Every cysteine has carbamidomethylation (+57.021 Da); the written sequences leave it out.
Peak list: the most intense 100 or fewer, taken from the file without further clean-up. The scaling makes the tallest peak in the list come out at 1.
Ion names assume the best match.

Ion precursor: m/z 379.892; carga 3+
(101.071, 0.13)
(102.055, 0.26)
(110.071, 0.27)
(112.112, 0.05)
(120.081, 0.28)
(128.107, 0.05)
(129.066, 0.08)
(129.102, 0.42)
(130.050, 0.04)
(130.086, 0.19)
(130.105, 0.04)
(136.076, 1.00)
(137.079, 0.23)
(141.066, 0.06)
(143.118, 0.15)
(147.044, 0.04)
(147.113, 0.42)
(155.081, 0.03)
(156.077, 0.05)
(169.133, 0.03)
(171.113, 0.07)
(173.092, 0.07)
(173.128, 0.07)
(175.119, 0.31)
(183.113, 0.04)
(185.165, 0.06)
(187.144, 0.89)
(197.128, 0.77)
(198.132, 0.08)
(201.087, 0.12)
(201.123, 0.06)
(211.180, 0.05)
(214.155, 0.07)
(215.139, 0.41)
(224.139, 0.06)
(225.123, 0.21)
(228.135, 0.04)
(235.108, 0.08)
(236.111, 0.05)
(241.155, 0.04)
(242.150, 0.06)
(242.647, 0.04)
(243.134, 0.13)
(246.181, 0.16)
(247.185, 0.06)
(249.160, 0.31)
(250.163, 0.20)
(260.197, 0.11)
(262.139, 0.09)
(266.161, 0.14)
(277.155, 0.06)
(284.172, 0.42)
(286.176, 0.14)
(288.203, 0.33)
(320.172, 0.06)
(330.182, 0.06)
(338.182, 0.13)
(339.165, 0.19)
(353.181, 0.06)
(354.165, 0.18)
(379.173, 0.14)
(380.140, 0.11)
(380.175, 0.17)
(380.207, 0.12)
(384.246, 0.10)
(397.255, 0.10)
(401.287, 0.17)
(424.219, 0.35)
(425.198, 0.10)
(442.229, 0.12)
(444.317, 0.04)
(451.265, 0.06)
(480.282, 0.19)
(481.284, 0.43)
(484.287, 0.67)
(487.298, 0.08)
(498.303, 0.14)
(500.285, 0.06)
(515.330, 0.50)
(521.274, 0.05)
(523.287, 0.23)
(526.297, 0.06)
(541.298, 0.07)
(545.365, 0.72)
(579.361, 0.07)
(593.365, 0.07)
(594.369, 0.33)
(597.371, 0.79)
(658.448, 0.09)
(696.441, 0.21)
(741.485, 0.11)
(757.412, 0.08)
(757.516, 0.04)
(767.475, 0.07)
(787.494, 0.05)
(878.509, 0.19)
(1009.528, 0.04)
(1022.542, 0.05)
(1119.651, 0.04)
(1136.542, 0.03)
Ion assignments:
- 597.371: y5
- 484.287: y4
- 129.102: y1-H2O
- 147.113: y1
- 284.172: y2
- 424.219: b4-H2O
- 110.071: imm H
- 102.055: imm E
- 523.287: b5-H2O
- 225.123: b2-NH3
- 696.441: y6
- 878.509: y8-H2O
- 130.086: y1-NH3
- 354.165: b3-NH3
- 266.161: y2-H2O
- 338.182: internal-SIH
- 101.071: a1
- 442.229: b4
- 384.246: y7 2+
- 425.198: b4-NH3
- 397.255: y3
- 579.361: y5-H2O
- 767.475: y7
- 214.155: a2
- 541.298: b5
- 224.139: b2-H2O
- 353.181: b3-H2O
- 242.150: b2
- 451.265: internal-LSIH
- 320.172: internal-SIH-H2O
- 130.105: y1-H2O iso1
- 242.647: y4 2+
First choice: QLEAVLSIHK
Probability: 99%
Not ruled out: -
Mods: none | Elemental formula: C51H88N14O15 | Calculated mass: 1136.6554 Da | Backbone bonds with an ion: 8 of 9 | Neutral mass: 1136.654 Da | Order taken from the database: Q1-L2

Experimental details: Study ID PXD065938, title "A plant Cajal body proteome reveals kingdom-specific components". organism=Nicotiana benthamiana. Experimental condition: material: leaf nuclear fractions and isolated Cajal bodies; extract: fluorescence-activated sorted nuclei and particles, crosslink reversed; method: label-free, Orbitrap Exploris 480, top20 HCD; pooled peak list. Proteolytic enzyme: trypsin. Note that fragments of known charge are reported as if singly charged.